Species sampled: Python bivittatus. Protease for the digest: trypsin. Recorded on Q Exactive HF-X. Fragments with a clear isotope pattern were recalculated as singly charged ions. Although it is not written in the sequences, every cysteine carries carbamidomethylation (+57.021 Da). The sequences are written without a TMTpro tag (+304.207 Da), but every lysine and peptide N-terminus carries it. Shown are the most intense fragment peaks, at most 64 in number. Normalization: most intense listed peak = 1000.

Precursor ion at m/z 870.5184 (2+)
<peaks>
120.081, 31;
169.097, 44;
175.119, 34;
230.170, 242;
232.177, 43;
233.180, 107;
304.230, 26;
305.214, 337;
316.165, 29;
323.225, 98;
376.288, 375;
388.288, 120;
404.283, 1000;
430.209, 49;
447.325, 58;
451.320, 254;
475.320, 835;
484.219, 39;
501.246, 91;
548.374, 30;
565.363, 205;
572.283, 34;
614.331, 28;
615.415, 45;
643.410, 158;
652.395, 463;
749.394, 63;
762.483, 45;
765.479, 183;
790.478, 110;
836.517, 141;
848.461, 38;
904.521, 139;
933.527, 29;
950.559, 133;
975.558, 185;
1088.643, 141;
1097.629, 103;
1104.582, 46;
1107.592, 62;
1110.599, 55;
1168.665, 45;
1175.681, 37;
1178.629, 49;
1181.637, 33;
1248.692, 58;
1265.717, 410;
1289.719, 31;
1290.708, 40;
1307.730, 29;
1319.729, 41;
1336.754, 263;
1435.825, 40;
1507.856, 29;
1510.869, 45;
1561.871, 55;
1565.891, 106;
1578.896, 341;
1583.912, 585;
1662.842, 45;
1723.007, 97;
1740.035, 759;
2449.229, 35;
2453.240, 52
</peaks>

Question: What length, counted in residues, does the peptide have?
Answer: It contains 11 residues.

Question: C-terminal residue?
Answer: It is lysine (K).

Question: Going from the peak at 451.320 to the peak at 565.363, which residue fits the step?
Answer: The spacing of 114.043 matches asparagine (N), whose residue mass is 114.043.

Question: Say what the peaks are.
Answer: y1 +K = 451.320, y2 +N = 565.363, y3 +S = 652.395, y4 +L = 765.479, y5 +A = 836.517, y6 +N = 950.559, y7 +F = 1097.629, y8 +A = 1168.665, y9 +P = 1265.717, y10 +A = 1336.754, b1 +V = 404.283, b2 +A = 475.320, b4 +PA = 643.410, b5 +F = 790.478, b6 +N = 904.521, b7 +A = 975.558, b8 +L = 1088.643, b9 +S = 1175.681, b10 +N = 1289.719, y6-NH3 = 933.527, y9-NH3 = 1248.692, y10-NH3 = 1319.729, a1 = 376.288, a2 = 447.325, a4 = 615.415, a5 = 762.483, p = 1740.035, internal AP = 169.097, internal PAF = 316.165, internal PAFN = 430.209, internal PAFNA = 501.246, internal PAFNAL = 614.331, imm F = 120.081, whole tag = 305.214

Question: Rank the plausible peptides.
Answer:
1. VAPAFNALSNK (very high, 99%)

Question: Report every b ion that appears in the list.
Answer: b1, b2, b4, b5, b6, b7, b8, b9 and b10.

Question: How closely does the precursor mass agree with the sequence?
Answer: The mass error is -0.3 ppm, as the calculated m/z is 870.5186.

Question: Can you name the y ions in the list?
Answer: y1, y2, y3, y4, y5, y6, y7, y8, y9 and y10.

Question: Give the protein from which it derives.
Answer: Thioredoxin-like protein 1 (TXNL1, A0A9F2N5L5), residues 40 to 50.